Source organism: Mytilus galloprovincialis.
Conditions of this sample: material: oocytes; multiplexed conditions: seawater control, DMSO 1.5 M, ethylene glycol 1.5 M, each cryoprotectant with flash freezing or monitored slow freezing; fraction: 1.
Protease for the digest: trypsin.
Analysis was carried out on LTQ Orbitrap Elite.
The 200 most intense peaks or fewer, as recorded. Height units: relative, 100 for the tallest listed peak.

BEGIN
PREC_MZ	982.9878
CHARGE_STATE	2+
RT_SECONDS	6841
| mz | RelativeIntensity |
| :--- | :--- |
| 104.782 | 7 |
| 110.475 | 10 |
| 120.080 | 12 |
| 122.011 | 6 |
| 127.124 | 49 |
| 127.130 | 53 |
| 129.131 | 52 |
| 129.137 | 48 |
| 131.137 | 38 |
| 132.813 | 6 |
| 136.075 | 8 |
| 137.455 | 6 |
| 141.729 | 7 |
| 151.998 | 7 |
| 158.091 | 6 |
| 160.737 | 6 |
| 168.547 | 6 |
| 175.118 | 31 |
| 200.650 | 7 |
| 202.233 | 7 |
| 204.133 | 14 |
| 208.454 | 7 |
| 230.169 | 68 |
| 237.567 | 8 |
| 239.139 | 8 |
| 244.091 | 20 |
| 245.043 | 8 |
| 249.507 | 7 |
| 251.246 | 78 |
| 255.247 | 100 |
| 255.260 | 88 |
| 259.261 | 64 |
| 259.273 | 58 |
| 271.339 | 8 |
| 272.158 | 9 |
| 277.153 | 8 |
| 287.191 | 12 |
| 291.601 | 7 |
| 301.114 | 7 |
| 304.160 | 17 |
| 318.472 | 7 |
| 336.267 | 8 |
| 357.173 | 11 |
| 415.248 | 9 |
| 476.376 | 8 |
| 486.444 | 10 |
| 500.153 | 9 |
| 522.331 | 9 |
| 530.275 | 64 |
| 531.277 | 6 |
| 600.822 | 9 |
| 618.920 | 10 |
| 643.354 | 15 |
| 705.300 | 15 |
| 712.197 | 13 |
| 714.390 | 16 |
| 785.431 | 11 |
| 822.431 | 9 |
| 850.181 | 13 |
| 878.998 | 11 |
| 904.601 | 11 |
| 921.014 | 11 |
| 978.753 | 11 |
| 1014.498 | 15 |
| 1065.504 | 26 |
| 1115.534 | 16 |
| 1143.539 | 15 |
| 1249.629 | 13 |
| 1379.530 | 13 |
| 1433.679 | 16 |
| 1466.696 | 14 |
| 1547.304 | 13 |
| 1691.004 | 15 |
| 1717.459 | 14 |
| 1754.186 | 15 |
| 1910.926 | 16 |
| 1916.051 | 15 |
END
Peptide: (tmt)-GQDLAADNEIYLEER [0.99]
Modifications: a TMT 6/10/11-plex tag on the N-terminus
Molecular formula: C81[13C]4H134N21[15N]O31
Monoisotopic mass: 1963.9690 Da
Matched intensity: 40%
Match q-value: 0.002
Source protein: Hemicentin (MGAL_10B047027, A0A8B6FU41)
Neutral mass: 1963.961 Da
Specificity: one end was not made by the enzyme
Residues whose order the peaks leave open: I10-E13
Identified fragments: intact tag 230.169, b3 530.275, tag reporter 127.130, tag reporter 129.131, tag reporter 127.124, tag reporter 129.137, tag reporter 131.137, y1 175.118, y8 1065.504, y2 304.160, b5 714.390, b8 1014.498, b9 1143.539, b4 643.354, b1 287.191, b6 785.431, int(QDL) 357.173, b2 415.248, y6 822.431, Imm-Y 136.075, int(ADN) 301.114, y1-NH3 158.091, b3 iso1 531.277